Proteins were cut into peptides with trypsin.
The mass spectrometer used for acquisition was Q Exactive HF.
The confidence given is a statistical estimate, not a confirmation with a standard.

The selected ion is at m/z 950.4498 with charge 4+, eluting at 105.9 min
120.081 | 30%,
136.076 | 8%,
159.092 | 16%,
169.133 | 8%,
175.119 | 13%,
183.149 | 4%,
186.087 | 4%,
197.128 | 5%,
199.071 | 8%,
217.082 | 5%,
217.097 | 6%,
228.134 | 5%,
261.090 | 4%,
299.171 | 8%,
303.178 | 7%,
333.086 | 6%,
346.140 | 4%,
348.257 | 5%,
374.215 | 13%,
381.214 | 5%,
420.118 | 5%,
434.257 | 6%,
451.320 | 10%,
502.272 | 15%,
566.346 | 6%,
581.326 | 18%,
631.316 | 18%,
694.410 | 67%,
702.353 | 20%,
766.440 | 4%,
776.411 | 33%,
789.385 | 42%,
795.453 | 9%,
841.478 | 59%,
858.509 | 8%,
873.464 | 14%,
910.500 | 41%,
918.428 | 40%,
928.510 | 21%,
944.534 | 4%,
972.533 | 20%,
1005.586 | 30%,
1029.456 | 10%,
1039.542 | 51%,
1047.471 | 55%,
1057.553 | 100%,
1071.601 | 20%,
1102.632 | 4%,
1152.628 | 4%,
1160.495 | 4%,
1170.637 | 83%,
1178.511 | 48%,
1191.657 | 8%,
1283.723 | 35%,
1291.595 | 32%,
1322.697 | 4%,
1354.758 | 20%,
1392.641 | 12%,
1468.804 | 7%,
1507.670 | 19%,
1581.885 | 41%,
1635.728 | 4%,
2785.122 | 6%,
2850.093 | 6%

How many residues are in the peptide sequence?
It contains 30 residues.

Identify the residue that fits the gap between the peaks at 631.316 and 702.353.
The residue mass of alanine (A) is 71.037, which matches the gap of 71.037.

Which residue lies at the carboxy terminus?
The residue is arginine (R).

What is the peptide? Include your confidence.
(+304.21)-EFIFSELLANLYSC(+57.02)GDQN(+0.98)TLMEESAEQAQR, probability 0.98

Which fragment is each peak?
- y(1), 175.12
- y(2), 303.18
- y(3), 374.22
- y(4), 502.27
- y(5), 631.32
- y(6), 702.35
- y(7), 789.39
- y(8), 918.43
- y(9), 1047.47
- y(10), 1178.51
- y(11), 1291.60
- y(12), 1392.64
- y(13), 1507.67
- y(14), 1635.73
- b(1), 434.26
- b(2), 581.33
- b(3), 694.41
- b(4), 841.48
- b(5), 928.51
- b(6), 1057.55
- b(7), 1170.64
- b(8), 1283.72
- b(9), 1354.76
- b(10), 1468.80
- b(11), 1581.89
- y(9)-H2O, 1029.46
- y(10)-H2O, 1160.50
- b(5)-H2O, 910.50
- b(6)-H2O, 1039.54
- b(7)-H2O, 1152.63
- internal AN, 186.09
- internal SE-H2O, 199.07
- internal SE, 217.08
- internal NL, 228.13
- internal ME, 261.09
- internal LAN, 299.17
- internal C(+57.02)GD, 333.09
- internal SC(+57.02)GD, 420.12
- F immonium, 120.08
- Y immonium, 136.08

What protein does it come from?
Dynamin-1 (Dnm1, P21575), residues 695 to 724.

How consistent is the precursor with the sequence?
Theoretical m/z 950.4504; mass error -0.6 ppm.

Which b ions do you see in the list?
b1, b2, b3, b4, b5, b6, b7, b8, b9, b10 and b11.